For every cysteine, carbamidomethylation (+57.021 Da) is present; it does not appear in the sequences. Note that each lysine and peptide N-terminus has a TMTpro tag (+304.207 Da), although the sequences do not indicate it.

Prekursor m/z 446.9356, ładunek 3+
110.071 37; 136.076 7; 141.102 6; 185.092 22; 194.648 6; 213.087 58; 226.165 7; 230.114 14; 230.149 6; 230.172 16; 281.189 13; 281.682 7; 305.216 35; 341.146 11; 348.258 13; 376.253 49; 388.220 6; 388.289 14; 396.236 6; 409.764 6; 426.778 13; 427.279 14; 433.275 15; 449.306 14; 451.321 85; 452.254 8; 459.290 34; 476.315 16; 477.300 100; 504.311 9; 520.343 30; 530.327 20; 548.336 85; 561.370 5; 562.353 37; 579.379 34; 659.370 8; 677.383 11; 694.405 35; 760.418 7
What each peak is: 451.321 y1+, 226.165 y1++, 579.379 y2+, 694.405 y3+, 396.236 y4++, 376.253 b1+, 477.300 b2+, 548.336 b3+, 760.418 b5+, 561.370 y2-H2O+, 562.353 y2-NH3+, 281.682 y2-NH3++, 677.383 y3-NH3+, 459.290 b2-H2O+, 530.327 b3-H2O+, 348.258 a1+, 449.306 a2+, 520.343 a3+, 185.092 PD-CO internal, 213.087 PD internal, 341.146 PDQ internal, 305.216 cleaved tag
Rank 1: ATAPDQK - 99%
Formula: C46[13C]14H101N11[15N]4O18; Calculated monoisotopic mass: 1337.7800 Da; Precursor mass error: +3.7 ppm; Intensity explained: 77%; Backbone bonds with an ion: 6 of 6; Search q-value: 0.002; Protein: Microtubule nucleation factor SSNA1 (SSNA1, O43805); Precursor neutral mass: 1337.785 Da

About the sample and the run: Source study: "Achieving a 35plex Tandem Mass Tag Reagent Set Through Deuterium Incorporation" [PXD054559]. Species of origin: Homo sapiens. Recorded for this sample: material: cells. The peptides result from digestion with trypsin. The method of fragmentation was HCD.